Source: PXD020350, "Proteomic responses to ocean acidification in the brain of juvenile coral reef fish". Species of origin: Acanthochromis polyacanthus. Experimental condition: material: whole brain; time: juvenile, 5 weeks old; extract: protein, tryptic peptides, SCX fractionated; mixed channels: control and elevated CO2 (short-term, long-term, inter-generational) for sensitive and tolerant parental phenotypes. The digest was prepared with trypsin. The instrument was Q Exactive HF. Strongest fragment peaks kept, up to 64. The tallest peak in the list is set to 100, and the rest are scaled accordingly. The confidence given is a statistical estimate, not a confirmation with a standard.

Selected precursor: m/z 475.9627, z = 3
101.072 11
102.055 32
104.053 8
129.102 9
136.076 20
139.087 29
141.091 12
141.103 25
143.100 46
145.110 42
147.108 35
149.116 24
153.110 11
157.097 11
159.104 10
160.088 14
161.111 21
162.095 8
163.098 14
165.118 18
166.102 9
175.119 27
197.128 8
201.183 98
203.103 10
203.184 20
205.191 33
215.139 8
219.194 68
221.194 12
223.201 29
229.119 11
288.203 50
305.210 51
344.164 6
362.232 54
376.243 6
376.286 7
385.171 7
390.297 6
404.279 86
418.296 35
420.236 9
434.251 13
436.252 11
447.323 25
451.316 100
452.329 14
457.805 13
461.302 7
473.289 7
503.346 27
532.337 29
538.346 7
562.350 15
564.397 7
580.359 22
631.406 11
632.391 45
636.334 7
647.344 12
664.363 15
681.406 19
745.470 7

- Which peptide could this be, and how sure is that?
  (itraq8)-VVELTEK(itraq8) (99%)

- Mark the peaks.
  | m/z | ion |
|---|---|
| 451.316 | y(1) |
| 580.359 | y(2) |
| 681.406 | y(3) |
| 404.279 | b(1) |
| 503.346 | b(2) |
| 632.391 | b(3) |
| 745.470 | b(4) |
| 562.350 | y(2)-18 |
| 376.286 | a(1) |
| 102.055 | immonium E |
| 305.210 | cleaved tag |

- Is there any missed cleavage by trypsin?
  No site was missed.

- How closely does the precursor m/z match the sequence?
  The expected m/z is 475.9639, making the error -2.6 ppm.

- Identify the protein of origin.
  Aminomethyltransferase (A0A3Q1EWC7), residues 286 to 292 (not unique: other genes encoding it, 1).

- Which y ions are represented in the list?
  y1, y2 and y3.